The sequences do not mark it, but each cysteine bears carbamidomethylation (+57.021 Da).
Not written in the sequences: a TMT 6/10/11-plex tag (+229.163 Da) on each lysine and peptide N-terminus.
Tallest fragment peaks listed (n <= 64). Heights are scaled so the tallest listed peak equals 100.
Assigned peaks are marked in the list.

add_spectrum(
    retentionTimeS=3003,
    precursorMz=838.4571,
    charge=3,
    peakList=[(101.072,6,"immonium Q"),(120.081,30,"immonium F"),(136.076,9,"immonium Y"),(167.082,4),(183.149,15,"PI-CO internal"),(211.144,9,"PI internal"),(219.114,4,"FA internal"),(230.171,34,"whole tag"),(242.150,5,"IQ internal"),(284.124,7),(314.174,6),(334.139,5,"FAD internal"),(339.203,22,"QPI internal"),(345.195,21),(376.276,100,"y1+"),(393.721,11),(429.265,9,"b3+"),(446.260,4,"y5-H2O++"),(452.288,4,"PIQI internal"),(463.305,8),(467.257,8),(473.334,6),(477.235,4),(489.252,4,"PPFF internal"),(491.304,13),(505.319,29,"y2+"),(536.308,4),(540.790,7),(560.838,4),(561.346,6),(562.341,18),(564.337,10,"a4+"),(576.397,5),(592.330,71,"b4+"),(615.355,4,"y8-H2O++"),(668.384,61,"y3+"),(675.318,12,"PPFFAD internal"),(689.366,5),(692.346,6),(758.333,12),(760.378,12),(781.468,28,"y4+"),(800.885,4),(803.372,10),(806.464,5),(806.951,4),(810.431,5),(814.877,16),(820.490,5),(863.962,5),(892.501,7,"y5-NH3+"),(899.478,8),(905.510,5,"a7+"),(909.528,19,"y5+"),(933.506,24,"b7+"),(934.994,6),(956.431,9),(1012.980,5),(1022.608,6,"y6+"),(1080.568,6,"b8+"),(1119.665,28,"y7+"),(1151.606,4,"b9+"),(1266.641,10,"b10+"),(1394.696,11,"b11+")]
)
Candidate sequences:
1. AAGYPPFFADQPIQIYEK 99%
Calculated mass: 2512.3408 Da | Precursor error: +3.5 ppm | Share of listed intensity explained: 70% | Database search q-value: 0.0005 | Measured neutral mass: 2512.349 Da | Specificity: one end was not made by the enzyme

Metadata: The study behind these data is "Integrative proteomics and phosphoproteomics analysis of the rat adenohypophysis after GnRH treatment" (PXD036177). The sample analysed here came from Rattus norvegicus. Recorded for this sample: material: adenohypophysis; multiplexed conditions: negative control and GnRH (gonadorelin) treated. The peptides come from proteins digested with trypsin. Peptides were fragmented with HCD and the spectra were recorded on Q Exactive HF.